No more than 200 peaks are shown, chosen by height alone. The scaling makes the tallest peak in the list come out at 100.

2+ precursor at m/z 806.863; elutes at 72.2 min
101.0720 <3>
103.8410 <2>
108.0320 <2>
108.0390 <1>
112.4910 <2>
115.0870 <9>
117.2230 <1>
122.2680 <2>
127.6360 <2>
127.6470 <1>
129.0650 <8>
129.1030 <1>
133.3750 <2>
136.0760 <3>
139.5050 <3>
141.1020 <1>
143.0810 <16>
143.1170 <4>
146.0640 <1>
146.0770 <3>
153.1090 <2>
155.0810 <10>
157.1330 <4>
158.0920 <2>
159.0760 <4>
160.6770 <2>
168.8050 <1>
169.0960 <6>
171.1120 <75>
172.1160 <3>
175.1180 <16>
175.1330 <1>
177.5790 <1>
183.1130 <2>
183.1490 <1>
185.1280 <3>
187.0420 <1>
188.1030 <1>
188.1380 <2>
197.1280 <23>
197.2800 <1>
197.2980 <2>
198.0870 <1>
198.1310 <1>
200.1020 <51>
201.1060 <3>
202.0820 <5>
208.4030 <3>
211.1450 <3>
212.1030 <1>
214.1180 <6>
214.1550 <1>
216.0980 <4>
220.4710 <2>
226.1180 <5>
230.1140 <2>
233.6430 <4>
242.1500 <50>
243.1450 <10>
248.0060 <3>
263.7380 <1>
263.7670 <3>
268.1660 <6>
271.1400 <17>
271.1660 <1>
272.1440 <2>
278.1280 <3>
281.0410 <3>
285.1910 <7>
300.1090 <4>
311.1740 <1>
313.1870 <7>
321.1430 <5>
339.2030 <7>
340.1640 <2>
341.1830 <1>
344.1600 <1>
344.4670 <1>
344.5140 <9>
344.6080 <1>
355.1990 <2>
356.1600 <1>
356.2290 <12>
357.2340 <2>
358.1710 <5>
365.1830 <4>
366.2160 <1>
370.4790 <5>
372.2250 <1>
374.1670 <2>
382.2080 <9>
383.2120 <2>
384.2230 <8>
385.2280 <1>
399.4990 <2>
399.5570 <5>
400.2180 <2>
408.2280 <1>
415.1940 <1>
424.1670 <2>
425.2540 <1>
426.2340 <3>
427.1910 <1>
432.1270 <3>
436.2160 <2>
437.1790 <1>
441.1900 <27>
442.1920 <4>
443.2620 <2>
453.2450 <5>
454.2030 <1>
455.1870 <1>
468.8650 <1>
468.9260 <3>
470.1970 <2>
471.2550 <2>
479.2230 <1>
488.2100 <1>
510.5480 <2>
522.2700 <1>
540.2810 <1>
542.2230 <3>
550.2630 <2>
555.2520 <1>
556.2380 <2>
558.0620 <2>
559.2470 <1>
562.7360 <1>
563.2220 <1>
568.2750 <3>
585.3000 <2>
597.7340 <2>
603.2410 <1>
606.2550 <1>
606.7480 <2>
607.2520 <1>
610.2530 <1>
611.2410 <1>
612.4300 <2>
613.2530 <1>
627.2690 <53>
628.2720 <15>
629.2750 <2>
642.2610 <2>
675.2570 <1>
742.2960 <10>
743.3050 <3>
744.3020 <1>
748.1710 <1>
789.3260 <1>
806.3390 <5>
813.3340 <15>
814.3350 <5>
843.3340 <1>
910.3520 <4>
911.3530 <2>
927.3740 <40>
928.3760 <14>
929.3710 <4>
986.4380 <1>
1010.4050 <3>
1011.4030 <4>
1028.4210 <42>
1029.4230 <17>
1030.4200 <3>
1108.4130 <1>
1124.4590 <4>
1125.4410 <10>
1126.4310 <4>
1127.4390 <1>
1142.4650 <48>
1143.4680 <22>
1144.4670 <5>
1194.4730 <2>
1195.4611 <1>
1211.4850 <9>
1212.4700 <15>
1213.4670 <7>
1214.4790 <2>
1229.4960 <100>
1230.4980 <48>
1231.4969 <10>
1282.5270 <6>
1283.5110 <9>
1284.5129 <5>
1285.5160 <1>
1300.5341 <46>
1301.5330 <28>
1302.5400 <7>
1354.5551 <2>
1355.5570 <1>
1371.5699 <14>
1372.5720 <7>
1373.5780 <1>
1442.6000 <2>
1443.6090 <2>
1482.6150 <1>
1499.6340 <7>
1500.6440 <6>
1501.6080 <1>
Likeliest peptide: IGAAASNTNADWYCR
Estimated confidence: almost certain
Also possible: nothing close
Modifications: none
Cleavages seen: 14 of 14
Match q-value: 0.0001
From protein: CDP-diacylglycerol--serine O-phosphatidyltransferase PssA (pssA, P23830)
Neutral mass: 1611.711 Da
Peak identities: [(1229.50, "y10"), (171.11, "b2"), (627.27, "y4"), (200.10, "GAA internal"), (242.15, "b3"), (1230.50, "y10 isotope"), (1142.47, "y9"), (1300.53, "y11"), (1028.42, "y8"), (927.37, "y7"), (1301.53, "y11 isotope"), (441.19, "y3"), (1143.47, "y9 isotope"), (271.14, "GAAA internal"), (1029.42, "y8 isotope"), (143.08, "AA internal"), (175.12, "y1"), (1212.47, "y10-NH3"), (813.33, "y6"), (628.27, "y4 isotope"), (928.38, "y7 isotope"), (1371.57, "y12"), (356.23, "a5"), (742.30, "y5"), (1231.50, "y10 2nd isotope"), (1125.44, "y9-NH3"), (115.09, "AA-CO internal"), (1211.49, "y10-H2O"), (1283.51, "y11-NH3"), (384.22, "b5"), (129.07, "GA internal"), (1213.47, "y10-NH3 isotope"), (313.19, "b4"), (1372.57, "y12 isotope"), (1499.63, "y14"), (285.19, "a4"), (1302.54, "y11 2nd isotope"), (214.12, "AAA internal"), (1282.53, "y11-H2O"), (1500.64, "y14 isotope"), (453.25, "b6-H2O"), (202.08, "SN internal"), (1144.47, "y9 2nd isotope"), (814.34, "y6 isotope"), (1284.51, "y11-NH3 isotope"), (216.10, "NT internal"), (1124.46, "y9-H2O"), (442.19, "y3 isotope"), (910.35, "y7-NH3"), (143.12, "a2"), (929.37, "y7 2nd isotope"), (159.08, "AS internal"), (1011.40, "y8-NH3"), (278.13, "y2"), (1010.41, "y8-H2O"), (201.11, "GAA internal isotope"), (743.31, "y5 isotope"), (1030.42, "y8 2nd isotope"), (172.12, "b2 isotope"), (136.08, "Imm-Y"), (568.28, "b7-NH3"), (101.07, "GA-CO internal"), (1443.61, "y13 isotope"), (443.26, "a6"), (1354.56, "y12-NH3"), (642.26, "y11-NH3^2"), (629.28, "y4 2nd isotope"), (230.11, "AAS internal"), (424.17, "y3-NH3"), (1442.60, "y13"), (374.17, "ASNT internal"), (357.23, "a5 isotope"), (911.35, "y7-NH3 isotope"), (471.26, "b6"), (1214.48, "y10-NH3 2nd isotope"), (585.30, "b7"), (158.09, "y1-NH3"), (272.14, "GAAA internal isotope"), (1373.58, "y12 2nd isotope"), (1482.62, "y14-NH3"), (563.22, "y9-NH3^2"), (455.19, "y7-H2O^2"), (214.16, "a3"), (198.09, "NT-H2O internal"), (1285.52, "y11-NH3 2nd isotope"), (1355.56, "y12-NH3 isotope"), (212.10, "AAS-H2O internal"), (744.30, "y5 2nd isotope"), (562.74, "y9-H2O^2"), (188.10, "NT-CO internal"), (385.23, "b5 isotope"), (366.22, "b5-H2O")]

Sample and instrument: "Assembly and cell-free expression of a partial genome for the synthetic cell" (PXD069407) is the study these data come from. Experimental condition: material: cell-free expression reaction (PURE system); time: 16 h at 37 °C; extract: tryptic digest. The protein sample was treated with trypsin for digestion. Measured on Q Exactive.